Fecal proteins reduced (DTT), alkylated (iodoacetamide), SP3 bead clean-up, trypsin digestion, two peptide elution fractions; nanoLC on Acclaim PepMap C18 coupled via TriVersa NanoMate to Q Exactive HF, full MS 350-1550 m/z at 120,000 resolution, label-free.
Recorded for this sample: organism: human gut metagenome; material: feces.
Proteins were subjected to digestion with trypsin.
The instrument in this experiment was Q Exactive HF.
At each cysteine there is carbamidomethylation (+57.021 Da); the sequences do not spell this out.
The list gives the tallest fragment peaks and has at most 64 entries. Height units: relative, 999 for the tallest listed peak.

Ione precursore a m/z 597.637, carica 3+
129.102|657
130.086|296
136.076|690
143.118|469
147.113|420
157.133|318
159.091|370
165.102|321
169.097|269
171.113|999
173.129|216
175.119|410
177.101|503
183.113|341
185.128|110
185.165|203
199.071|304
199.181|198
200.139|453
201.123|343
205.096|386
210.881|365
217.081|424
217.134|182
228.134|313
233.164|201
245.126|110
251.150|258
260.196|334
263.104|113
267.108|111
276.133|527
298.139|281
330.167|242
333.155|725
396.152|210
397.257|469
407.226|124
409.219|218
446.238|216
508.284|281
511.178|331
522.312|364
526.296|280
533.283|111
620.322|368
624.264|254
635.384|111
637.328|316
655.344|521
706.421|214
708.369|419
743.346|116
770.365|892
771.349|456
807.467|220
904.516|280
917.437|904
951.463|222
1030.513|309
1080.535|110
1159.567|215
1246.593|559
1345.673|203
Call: IGFQVSELFDEEHLK (confidence 0.99)
Modified residues: none | Chemical formula: C82H123N19O26 | Theoretical neutral mass: 1789.8887 Da | Share of listed intensity explained: 45% | Bonds covered: 12 of 14 | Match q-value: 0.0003 | Order not fixed by the main ion series: I1-G2, F3-Q4
Marked peaks:
| m/z | ion |
|---|---|
| 129.102 | y1-H2O |
| 130.086 | y1-NH3 |
| 143.118 | a2 |
| 147.113 | y1 |
| 171.113 | b2 |
| 260.196 | y2 |
| 330.167 | SEL internal |
| 333.155 | GFQ internal |
| 396.152 | EEH internal |
| 397.257 | y3 |
| 446.238 | b4 |
| 508.284 | y4-H2O |
| 511.178 | DEEH internal |
| 526.296 | y4 |
| 637.328 | y5-H2O |
| 655.344 | y5 |
| 770.365 | y6 |
| 917.437 | y7 |
| 1030.513 | y8 |
| 1159.567 | y9 |
| 1246.593 | y10 |
| 1345.673 | y11 |